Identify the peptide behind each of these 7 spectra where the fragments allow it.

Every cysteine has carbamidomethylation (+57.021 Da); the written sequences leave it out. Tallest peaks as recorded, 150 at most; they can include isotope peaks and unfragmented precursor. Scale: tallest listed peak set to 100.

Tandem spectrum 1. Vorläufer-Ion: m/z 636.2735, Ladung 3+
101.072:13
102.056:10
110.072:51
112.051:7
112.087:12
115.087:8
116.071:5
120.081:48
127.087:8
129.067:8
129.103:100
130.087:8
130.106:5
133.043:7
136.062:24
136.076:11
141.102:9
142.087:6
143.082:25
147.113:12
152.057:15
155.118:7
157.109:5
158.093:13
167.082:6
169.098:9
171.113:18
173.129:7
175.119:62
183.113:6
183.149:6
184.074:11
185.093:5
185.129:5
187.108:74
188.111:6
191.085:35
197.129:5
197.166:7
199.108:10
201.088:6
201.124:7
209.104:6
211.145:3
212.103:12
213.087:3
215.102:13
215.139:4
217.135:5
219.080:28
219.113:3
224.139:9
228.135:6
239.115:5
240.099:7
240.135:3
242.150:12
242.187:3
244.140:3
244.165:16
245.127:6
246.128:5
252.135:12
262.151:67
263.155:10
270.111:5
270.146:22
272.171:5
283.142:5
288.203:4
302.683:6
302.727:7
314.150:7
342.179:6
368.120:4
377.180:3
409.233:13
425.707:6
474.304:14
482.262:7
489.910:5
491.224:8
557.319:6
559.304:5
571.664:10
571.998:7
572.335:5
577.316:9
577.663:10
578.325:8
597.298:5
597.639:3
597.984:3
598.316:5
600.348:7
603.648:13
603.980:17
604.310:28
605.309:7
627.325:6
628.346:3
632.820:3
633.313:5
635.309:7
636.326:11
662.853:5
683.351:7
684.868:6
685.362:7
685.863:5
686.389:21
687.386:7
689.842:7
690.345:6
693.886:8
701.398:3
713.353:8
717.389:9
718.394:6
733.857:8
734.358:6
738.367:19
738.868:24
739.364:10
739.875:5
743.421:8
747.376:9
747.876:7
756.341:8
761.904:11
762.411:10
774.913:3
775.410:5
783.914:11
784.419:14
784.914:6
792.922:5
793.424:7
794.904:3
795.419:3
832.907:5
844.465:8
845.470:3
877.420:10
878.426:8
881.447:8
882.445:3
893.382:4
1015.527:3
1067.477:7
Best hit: SSIAESLAS(+79.97)SHFTMDSR as its M+1 isotope
Confidence: less likely
Other possibilities: SS(+79.97)IAESLASSHFTMDSR as its M+1 isotope [less likely]; SSIAESLASS(+79.97)HFTMDSR as its M+1 isotope [less likely]; S(+79.97)SIAESLASSHFTMDSR as its M+1 isotope [less likely]
These differ only in where the modification sits.
Labelled peaks, taking the likeliest candidate: 102.056 -> Imm-E; 110.072 -> Imm-H; 112.087 -> Imm-R-NH3; 120.081 -> Imm-F; 157.109 -> y(1)-H2O; 158.093 -> y(1)-NH3; 175.119 -> y(1); 244.140 -> y(2)-H2O; 245.127 -> y(2)-NH3; 262.151 -> y(2); 263.155 -> y(2)+i; 270.146 -> b(3)-H2O; 377.180 -> y(3); 756.341 -> y(6); 893.382 -> y(7)

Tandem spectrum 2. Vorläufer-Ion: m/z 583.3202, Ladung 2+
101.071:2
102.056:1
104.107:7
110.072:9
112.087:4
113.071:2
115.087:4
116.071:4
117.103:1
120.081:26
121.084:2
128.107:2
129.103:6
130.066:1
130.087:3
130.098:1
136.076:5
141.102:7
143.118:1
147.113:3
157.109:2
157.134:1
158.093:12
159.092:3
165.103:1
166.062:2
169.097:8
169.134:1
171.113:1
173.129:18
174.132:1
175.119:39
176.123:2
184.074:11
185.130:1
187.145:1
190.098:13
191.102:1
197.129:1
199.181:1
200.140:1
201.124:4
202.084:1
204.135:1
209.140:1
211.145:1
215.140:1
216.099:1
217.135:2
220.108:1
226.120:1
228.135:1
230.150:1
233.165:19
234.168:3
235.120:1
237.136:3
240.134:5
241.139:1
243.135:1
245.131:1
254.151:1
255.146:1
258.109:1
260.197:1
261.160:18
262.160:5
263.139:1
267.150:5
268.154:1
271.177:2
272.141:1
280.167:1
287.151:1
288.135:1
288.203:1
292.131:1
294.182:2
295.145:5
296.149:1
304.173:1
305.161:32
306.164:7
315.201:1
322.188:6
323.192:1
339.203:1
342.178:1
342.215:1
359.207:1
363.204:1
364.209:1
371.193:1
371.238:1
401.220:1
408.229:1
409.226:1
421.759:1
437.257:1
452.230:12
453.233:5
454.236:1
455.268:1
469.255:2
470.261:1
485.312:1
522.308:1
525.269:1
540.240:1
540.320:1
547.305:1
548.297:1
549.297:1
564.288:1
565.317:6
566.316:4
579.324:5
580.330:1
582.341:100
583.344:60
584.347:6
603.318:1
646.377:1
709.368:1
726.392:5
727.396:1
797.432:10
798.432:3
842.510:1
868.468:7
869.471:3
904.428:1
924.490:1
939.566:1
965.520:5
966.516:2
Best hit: SIPAAFGYALR
Confidence: almost certain
Precursor mass error: -2.8 ppm
From protein: Pyruvate decarboxylase (cfp, P33287)
Labelled peaks: 112.087 -> Imm-R-NH3; 120.081 -> Imm-F; 121.084 -> Imm-F+i; 136.076 -> Imm-Y; 157.109 -> y(1)-H2O; 158.093 -> y(1)-NH3; 173.129 -> a(2); 174.132 -> a(2)+i; 175.119 -> y(1); 176.123 -> y(1)+i; 201.124 -> b(2); 240.134 -> internal-PAA; 241.139 -> internal-PAA+i; 271.177 -> y(2)-NH3; 280.167 -> b(3)-H2O; 288.203 -> y(2); 292.131 -> internal-GYA; 342.215 -> y(3)-NH3; 522.308 -> y(4); 579.324 -> y(5); 580.330 -> y(5)+i; 709.368 -> y(6)-NH3; 726.392 -> y(6); 727.396 -> y(6)+i; 797.432 -> y(7); 798.432 -> y(7)+i; 868.468 -> y(8); 869.471 -> y(8)+i; 965.520 -> y(9); 966.516 -> y(9)+i

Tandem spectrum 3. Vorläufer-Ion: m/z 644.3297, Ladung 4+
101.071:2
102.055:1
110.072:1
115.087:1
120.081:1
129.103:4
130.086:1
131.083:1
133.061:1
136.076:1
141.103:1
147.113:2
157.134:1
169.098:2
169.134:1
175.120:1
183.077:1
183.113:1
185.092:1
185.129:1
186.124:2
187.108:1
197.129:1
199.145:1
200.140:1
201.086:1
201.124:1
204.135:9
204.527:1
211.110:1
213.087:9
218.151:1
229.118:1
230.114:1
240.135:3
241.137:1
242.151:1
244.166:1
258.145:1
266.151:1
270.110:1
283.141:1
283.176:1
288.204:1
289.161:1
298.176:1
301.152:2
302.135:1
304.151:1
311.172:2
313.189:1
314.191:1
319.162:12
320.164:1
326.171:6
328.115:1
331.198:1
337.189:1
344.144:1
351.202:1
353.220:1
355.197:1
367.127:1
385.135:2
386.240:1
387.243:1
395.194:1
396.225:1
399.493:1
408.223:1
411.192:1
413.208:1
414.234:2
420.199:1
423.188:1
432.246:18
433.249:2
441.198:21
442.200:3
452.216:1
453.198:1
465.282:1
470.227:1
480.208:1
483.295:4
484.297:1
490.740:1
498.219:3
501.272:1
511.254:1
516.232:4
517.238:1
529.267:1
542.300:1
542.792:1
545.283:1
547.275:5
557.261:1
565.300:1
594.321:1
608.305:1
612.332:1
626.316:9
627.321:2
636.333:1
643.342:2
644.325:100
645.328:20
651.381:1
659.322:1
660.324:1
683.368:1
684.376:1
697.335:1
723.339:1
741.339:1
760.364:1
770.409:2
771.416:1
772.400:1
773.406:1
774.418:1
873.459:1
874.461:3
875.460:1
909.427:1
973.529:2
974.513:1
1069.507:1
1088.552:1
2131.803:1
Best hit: EAAKEETPAAAPAAAPVEVSAEPPAAK as its M+1 isotope
Confidence: highly likely
From protein: Uncharacterized protein (NCU04843, V5IKW1)
Labelled peaks: 102.055 -> a(1); 129.103 -> y(1)-H2O; 130.086 -> y(1)-NH3; 147.113 -> y(1); 183.077 -> b(2)-H2O; 200.140 -> y(2)-H2O; 201.086 -> b(2); 201.124 -> y(2)-NH3; 218.151 -> y(2); 242.151 -> y(5)^2; 386.240 -> y(4); 387.243 -> y(4)+i; 420.199 -> b(8)-NH3^2; 483.295 -> y(5); 484.297 -> y(5)+i; 490.740 -> b(10)-H2O^2; 511.254 -> b(5)-H2O; 529.267 -> b(5); 594.321 -> y(6)-H2O; 612.332 -> y(6); 683.368 -> y(7); 684.376 -> y(7)+i; 741.339 -> b(7)-H2O; 770.409 -> y(8); 771.416 -> y(8)+i; 909.427 -> b(9)-H2O; 1069.507 -> b(11)

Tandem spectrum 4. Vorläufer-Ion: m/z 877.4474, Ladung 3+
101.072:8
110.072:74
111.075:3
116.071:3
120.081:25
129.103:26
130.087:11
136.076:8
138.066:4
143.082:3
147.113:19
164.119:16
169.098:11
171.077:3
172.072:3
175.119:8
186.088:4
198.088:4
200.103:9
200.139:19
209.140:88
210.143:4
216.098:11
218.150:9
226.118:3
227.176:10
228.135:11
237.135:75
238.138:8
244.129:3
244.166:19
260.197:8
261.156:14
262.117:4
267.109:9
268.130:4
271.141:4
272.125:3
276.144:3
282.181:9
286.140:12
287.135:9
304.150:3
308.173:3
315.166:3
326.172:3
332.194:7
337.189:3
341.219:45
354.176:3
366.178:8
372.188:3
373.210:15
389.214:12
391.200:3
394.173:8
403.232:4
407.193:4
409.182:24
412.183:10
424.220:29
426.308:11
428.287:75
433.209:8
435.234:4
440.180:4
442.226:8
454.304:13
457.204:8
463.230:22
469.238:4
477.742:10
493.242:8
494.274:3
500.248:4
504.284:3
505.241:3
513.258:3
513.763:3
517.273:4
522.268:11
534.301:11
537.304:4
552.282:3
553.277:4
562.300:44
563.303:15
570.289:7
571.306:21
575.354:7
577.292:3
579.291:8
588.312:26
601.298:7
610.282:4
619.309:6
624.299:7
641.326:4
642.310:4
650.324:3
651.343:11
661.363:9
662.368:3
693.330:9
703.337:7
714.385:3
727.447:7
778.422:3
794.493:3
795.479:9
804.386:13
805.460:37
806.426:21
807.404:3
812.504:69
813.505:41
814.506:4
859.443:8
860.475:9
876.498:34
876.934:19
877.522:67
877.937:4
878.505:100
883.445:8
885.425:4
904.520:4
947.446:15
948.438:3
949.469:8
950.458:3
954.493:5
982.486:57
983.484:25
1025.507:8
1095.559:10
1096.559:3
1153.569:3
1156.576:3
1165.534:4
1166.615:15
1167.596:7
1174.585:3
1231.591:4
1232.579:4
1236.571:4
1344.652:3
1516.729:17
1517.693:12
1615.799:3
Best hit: FNDKAHVAAAQAEDGSLVPVEHVPK as its M+1 isotope
Confidence: more likely than not
Other possibilities: FNDKAHVAAAQ(+0.98)AEDGSLVPVEHVPK [less likely]
Either deamidation, or the instrument picked a heavier isotope.
Labelled peaks, taking the likeliest candidate: 101.072 -> Imm-Q; 110.072 -> Imm-H; 111.075 -> Imm-H+i; 120.081 -> Imm-F; 129.103 -> y(1)-H2O; 130.087 -> y(1)-NH3; 147.113 -> y(1); 244.166 -> y(2); 262.117 -> b(2); 403.232 -> y(7)^2; 442.226 -> b(8)^2; 469.238 -> b(9)-NH3^2; 477.742 -> b(9)^2; 505.241 -> b(4); 513.258 -> b(10)^2; 513.763 -> b(10)^2+i; 577.292 -> b(11)^2; 805.460 -> y(7); 883.445 -> b(8); 904.520 -> y(8); 954.493 -> b(9); 1025.507 -> b(10); 1153.569 -> b(11)

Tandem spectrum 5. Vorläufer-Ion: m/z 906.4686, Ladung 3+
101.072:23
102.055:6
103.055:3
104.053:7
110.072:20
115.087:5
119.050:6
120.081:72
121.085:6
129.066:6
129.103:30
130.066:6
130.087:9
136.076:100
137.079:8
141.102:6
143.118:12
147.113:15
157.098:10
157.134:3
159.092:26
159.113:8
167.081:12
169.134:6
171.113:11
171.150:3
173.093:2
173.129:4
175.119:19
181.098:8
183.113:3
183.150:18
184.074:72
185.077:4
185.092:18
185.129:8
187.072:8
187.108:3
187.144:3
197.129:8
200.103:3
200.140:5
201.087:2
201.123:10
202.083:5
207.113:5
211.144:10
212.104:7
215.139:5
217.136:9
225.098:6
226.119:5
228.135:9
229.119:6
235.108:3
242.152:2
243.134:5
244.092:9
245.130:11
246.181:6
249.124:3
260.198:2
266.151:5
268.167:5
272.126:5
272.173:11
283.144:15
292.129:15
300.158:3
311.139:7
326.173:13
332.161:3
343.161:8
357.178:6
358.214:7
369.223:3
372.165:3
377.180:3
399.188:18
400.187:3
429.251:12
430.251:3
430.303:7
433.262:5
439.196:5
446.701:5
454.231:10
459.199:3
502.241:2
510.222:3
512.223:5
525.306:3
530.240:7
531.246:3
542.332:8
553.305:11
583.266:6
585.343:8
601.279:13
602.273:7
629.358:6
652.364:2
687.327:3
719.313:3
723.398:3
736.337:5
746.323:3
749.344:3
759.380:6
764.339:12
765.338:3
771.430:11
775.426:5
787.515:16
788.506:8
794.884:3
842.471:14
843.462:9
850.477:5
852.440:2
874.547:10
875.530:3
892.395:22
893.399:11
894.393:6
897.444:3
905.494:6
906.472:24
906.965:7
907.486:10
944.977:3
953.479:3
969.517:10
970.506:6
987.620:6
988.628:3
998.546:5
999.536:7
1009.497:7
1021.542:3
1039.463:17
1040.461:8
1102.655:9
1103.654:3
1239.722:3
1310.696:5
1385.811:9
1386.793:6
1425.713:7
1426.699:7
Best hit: FSHSAAYQFYQPSVDLSPFIALVK as its M+2 isotope
Confidence: highly likely
From protein: Protein pbn1 (pbn1, Q7RYM7)
Labelled peaks: 101.072 -> Imm-Q; 110.072 -> Imm-H; 120.081 -> Imm-F; 121.085 -> Imm-F+i; 129.103 -> y(1)-H2O; 130.087 -> y(1)-NH3; 136.076 -> Imm-Y; 137.079 -> Imm-Y+i; 147.113 -> y(1); 207.113 -> a(2); 235.108 -> b(2); 246.181 -> y(2); 332.161 -> internal-SPF; 358.214 -> internal-PFI; 372.165 -> b(3); 399.188 -> internal-PSVD; 429.251 -> internal-PFIA; 430.251 -> internal-PFIA+i; 430.303 -> y(4); 439.196 -> internal-YQF; 446.701 -> b(8)^2; 459.199 -> b(4); 502.241 -> a(5); 512.223 -> b(5)-H2O; 530.240 -> b(5); 531.246 -> b(5)+i; 542.332 -> internal-PFIAL; 583.266 -> b(6)-H2O; 601.279 -> b(6); 746.323 -> b(7)-H2O; 764.339 -> b(7); 765.338 -> b(7)+i; 787.515 -> y(7); 874.547 -> y(8); 892.395 -> b(8); 893.399 -> b(8)+i; 987.620 -> y(9); 988.628 -> y(9)+i; 1039.463 -> b(9); 1040.461 -> b(9)+i; 1102.655 -> y(10); 1103.654 -> y(10)+i; 1385.811 -> y(13)

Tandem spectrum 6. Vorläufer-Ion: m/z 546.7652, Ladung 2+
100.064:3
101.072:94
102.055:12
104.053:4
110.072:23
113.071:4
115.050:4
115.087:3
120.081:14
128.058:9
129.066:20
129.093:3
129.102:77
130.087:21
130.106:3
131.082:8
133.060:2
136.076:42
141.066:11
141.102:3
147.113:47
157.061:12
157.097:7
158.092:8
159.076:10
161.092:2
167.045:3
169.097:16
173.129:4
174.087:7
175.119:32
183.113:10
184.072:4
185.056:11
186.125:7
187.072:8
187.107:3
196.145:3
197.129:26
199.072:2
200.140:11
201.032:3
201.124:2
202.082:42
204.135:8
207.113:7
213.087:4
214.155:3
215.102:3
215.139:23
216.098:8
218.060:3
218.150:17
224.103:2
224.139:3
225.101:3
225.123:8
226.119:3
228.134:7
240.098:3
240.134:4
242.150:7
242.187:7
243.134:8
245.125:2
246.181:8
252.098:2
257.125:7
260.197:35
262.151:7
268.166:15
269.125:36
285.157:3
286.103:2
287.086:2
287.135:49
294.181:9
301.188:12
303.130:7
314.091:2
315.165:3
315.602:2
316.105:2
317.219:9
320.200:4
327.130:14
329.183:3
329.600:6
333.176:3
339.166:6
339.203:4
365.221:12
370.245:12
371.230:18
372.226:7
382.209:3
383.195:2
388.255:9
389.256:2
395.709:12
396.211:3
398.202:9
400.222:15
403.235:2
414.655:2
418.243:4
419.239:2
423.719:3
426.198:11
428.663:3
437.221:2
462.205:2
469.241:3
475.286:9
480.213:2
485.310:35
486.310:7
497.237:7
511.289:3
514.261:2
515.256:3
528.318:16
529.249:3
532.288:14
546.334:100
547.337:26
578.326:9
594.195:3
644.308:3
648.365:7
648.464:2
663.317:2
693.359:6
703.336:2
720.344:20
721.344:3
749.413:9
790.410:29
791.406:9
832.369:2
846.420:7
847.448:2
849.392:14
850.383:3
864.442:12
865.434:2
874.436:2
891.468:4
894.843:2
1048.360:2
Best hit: ELEGMNGVSR as its M+1 isotope
Confidence: more likely than not
Labelled peaks: 102.055 -> a(1); 104.053 -> Imm-M; 158.092 -> y(1)-NH3; 175.119 -> y(1); 215.139 -> a(2); 225.123 -> b(2)-H2O; 243.134 -> b(2); 245.125 -> y(2)-NH3; 262.151 -> y(2); 418.243 -> y(4); 515.256 -> y(5)-NH3; 532.288 -> y(5); 663.317 -> y(6); 720.344 -> y(7); 721.344 -> y(7)+i; 832.369 -> y(8)-NH3; 849.392 -> y(8)

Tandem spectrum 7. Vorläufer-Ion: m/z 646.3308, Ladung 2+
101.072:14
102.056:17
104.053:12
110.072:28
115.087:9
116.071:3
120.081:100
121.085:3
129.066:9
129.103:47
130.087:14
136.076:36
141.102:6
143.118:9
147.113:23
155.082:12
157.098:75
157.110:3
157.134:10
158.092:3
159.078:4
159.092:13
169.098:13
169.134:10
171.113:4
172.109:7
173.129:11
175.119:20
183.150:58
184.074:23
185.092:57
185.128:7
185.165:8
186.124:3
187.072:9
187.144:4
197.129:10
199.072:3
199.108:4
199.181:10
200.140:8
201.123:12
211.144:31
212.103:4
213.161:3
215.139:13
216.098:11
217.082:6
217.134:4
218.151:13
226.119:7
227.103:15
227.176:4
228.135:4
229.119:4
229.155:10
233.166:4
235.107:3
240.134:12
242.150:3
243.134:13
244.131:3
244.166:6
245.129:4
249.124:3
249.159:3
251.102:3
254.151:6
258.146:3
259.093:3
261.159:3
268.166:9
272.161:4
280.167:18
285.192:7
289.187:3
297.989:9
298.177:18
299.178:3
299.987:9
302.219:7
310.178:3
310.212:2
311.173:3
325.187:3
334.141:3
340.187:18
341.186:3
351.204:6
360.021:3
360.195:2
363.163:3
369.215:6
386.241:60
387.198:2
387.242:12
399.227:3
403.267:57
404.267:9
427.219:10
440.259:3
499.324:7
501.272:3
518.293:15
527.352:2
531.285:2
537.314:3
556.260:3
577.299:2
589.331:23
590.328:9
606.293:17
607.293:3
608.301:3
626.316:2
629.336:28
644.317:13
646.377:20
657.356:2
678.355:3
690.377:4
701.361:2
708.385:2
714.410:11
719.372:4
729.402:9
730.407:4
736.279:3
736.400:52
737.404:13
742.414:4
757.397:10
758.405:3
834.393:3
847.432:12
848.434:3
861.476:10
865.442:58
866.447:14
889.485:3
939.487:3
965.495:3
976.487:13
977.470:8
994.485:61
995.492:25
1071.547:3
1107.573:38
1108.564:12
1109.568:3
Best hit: SPLEEFADTLR(+14.02)
Confidence: more likely than not
Labelled peaks: 102.056 -> Imm-E; 120.081 -> Imm-F; 121.085 -> Imm-F+i; 157.098 -> a(2); 159.078 -> internal-AD-CO; 172.109 -> y(1)-NH3; 183.150 -> internal-PL-CO; 185.092 -> b(2); 187.072 -> internal-AD; 187.144 -> internal-TL-CO; 197.129 -> internal-TL-H2O; 199.072 -> internal-DT-H2O; 211.144 -> internal-PL; 215.139 -> internal-TL; 217.082 -> internal-DT; 243.134 -> internal-LE; 259.093 -> internal-EE; 280.167 -> b(3)-H2O; 285.192 -> y(2)-NH3; 298.177 -> b(3); 299.178 -> b(3)+i; 302.219 -> y(2); 334.141 -> internal-FAD; 340.187 -> internal-PLE; 386.241 -> y(3)-NH3; 387.242 -> y(3)-NH3+i; 399.227 -> a(4); 403.267 -> y(3); 404.267 -> y(3)+i; 427.219 -> b(4); 501.272 -> y(4)-NH3; 518.293 -> y(4); 556.260 -> b(5); 589.331 -> y(5); 719.372 -> y(6)-NH3; 736.400 -> y(6); 737.404 -> y(6)+i; 847.432 -> y(7)-H2O; 848.434 -> y(7)-H2O+i; 865.442 -> y(7); 866.447 -> y(7)+i; 994.485 -> y(8); 995.492 -> y(8)+i; 1107.573 -> y(9)

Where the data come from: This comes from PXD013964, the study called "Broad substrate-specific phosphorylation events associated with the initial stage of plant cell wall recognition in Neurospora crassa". Material from Neurospora crassa was analysed. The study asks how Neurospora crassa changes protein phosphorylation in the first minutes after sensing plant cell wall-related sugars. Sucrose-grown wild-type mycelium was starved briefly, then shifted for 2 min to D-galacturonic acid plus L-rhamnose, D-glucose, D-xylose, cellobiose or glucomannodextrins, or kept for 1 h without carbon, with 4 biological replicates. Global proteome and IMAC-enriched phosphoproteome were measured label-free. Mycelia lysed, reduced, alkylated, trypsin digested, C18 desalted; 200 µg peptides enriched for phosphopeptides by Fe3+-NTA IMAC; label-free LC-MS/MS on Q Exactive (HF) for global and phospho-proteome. The proteins had been digested by trypsin.